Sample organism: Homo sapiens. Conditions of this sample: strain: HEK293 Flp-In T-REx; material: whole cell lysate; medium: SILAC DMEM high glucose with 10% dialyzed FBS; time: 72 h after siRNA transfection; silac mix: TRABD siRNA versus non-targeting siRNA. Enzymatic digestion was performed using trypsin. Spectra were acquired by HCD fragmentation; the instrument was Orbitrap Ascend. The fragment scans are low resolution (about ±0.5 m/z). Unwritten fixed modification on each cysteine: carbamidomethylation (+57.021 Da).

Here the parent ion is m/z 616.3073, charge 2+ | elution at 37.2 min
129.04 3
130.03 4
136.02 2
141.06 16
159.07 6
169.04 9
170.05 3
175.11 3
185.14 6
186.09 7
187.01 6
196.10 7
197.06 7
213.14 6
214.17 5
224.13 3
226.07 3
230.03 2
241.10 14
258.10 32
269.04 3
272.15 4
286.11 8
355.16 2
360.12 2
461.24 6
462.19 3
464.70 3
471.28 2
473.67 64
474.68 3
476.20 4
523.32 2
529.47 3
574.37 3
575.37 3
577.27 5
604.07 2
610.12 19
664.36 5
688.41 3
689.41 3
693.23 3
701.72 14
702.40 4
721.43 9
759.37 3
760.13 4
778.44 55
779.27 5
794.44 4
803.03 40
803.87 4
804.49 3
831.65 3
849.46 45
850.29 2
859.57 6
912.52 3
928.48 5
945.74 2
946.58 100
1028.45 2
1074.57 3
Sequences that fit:
- WVPAGGSTGFSR[Label:13C(6)15N(4)] (very strong)
Monoisotopic mass: 1230.6021 Da
Mass error: -1.7 ppm
Backbone bonds with an ion: 10 of 11
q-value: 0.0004
Species: Homo sapiens
Precursor neutral mass: 1230.600 Da
Residues whose order the peaks leave open: G9-F10
Marked peaks: 185.14 (y1) | 258.10 (a2) | 272.15 (y2) | 286.11 (b2) | 355.16 (a3) | 473.67 (y10++) | 476.20 (y4) | 523.32 (y11++) | 577.27 (y5) | 664.36 (y6) | 721.43 (y7) | 778.44 (y8) | 779.27 (y8 M+1) | 849.46 (y9) | 850.29 (y9 M+1) | 928.48 (y10-H2O) | 946.58 (y10)